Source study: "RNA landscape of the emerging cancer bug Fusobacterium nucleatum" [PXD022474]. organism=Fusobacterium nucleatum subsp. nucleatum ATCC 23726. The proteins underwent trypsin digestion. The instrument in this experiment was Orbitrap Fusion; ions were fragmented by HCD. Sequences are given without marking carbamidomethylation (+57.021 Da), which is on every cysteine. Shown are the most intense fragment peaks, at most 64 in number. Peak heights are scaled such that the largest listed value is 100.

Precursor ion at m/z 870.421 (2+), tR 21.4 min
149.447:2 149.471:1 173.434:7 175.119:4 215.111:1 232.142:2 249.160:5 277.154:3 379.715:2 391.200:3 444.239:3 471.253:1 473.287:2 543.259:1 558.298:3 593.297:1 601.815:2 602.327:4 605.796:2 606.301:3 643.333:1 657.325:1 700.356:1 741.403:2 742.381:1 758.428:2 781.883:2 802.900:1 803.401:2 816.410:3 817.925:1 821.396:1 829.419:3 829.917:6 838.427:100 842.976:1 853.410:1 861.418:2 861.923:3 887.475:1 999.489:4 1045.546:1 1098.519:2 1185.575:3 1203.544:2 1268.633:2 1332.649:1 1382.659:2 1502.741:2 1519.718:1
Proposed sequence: LYNM[Oxidation]SVEEREQLGR (confidence 99%)
Calculated monoisotopic mass: 1738.8308 Da | Matched intensity: 73% | Cleavages seen: 10 of 13 | Protein: Glycosyltransferase, group 1 family protein (HMPREF0397_1952, D5RFG7) | Residues: 361-374 | Organism: Fusobacterium nucleatum | Observed mass: 1738.827 Da
Assigned peaks: {"838.427": "p-CH4SO^2", "249.160": "a2", "999.489": "y8-NH3", "175.119": "y1", "602.327": "y5", "861.923": "p-NH3^2", "1185.575": "y10-NH3", "444.239": "y7^2", "277.154": "b2", "558.298": "y9^2", "391.200": "b3", "601.815": "y10^2", "473.287": "y4", "861.418": "p-H2O^2", "232.142": "y2", "758.428": "y6", "741.403": "y6-NH3", "543.259": "int. EREQ", "1332.649": "y11-NH3", "593.297": "y10-NH3^2", "887.475": "y7", "215.111": "y2-NH3"}